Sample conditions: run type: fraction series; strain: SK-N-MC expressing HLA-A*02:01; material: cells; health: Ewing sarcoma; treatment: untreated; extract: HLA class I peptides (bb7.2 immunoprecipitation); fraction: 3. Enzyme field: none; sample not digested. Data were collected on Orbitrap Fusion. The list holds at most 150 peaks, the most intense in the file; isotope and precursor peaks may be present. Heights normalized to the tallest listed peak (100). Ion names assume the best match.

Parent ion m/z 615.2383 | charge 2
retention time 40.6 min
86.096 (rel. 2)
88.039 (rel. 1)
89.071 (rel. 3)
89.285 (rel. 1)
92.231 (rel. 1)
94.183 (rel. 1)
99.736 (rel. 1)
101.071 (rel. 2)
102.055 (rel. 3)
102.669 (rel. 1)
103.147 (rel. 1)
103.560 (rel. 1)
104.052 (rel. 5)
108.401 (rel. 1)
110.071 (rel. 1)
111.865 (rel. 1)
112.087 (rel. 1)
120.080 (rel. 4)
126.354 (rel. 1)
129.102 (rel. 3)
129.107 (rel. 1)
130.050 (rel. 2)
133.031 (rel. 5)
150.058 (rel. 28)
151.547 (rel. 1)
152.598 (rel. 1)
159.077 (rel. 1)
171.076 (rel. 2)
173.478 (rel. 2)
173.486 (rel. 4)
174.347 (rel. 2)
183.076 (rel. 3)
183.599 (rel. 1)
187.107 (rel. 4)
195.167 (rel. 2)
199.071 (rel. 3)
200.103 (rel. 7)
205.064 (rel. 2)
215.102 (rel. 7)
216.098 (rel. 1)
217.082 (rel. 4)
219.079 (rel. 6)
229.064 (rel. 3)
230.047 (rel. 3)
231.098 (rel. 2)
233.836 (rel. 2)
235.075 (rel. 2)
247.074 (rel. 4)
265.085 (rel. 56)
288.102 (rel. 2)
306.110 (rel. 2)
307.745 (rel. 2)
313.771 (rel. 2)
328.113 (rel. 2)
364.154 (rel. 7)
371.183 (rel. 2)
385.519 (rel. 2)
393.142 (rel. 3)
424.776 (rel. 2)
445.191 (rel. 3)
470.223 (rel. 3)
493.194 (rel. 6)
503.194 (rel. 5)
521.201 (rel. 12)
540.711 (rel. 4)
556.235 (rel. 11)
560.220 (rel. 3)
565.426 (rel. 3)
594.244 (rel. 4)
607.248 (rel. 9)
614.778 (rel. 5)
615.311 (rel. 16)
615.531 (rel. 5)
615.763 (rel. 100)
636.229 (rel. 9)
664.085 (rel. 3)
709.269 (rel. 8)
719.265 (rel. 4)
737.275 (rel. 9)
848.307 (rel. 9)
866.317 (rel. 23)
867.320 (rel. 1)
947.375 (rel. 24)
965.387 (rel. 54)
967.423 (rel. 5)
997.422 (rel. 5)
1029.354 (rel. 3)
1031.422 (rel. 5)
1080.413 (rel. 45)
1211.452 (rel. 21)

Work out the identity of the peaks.
265.09: y2
965.39: b9
1080.41: b10
150.06: y1
947.38: b9-H2O
866.32: b8
521.20: b5
848.31: b8-H2O
636.23: b6
737.28: b7
709.27: y6
215.10: internal VD
364.15: y3
493.19: y4
503.19: b5-H2O
104.05: immonium M
187.11: internal VD-CO
594.24: y5
719.27: b7-H2O
247.07: y2-H2O
217.08: internal DT
445.19: internal DTEV
393.14: b4
199.07: internal DT-H2O
102.06: immonium E
288.10: b3-H2O
231.10: internal TE
306.11: b3
101.07: immonium Q
235.08: internal M[Oxidation]S
88.04: immonium D
159.08: b2
216.10: internal SQ
867.32: b8 M+1

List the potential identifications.
GTM[Oxidation]SQDTEVDM
How sure: 99%

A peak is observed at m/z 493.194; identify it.
The peak at m/z 493.194 is the ion y4, which here means the last 4 residues (EVDM), charge 1+.